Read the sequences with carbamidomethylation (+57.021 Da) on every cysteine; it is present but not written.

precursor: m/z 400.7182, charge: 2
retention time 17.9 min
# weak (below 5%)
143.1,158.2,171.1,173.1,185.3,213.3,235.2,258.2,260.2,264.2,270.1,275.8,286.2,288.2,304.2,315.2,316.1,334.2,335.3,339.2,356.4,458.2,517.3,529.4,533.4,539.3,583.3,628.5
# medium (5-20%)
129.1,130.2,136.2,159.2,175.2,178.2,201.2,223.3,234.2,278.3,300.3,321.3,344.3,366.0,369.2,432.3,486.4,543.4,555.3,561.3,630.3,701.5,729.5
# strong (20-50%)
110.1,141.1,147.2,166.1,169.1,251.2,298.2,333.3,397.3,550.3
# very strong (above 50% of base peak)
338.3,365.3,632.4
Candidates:
1. APAEVWK, 99%
Modified residues: none
Monoisotopic mass: 799.4228 Da
Error: -1.2 ppm
Backbone bonds with an ion: 6 of 6
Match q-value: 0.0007
Protein: 18S rRNA aminocarboxypropyltransferase (TSR3, Q9UJK0)
Species: Homo sapiens
Precursor neutral mass: 799.422 Da
Stretches of unproven order: none
Matched peaks:
m/z 129.1: y1-H2O
m/z 141.1: a2
m/z 147.2: y1
m/z 159.2: imm. W
m/z 169.1: b2
m/z 315.2: y2-H2O
m/z 333.3: y2
m/z 365.3: y6++
m/z 369.2: b4
m/z 432.3: y3
m/z 543.4: y4-H2O
m/z 561.3: y4
m/z 632.4: y5
m/z 729.5: y6

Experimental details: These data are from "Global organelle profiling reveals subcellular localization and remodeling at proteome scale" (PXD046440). Organisms in this study: Homo sapiens and Human coronavirus OC43. The study maps the subcellular location of human proteins by immuno-capture of organelles and subcellular structures from HEK293 cells carrying CRISPR-introduced endogenous tags, followed by mass spectrometry. It also profiles how protein localization changes after infection with coronavirus OC43. A centrifugation-based nuclear/organelle/cytosol fractionation complements the immunoprecipitations. The protease here was trypsin. Instrument and fragmentation method: Orbitrap Fusion Lumos, HCD. Fragments were measured at unit resolution, so match them within 0.5 m/z.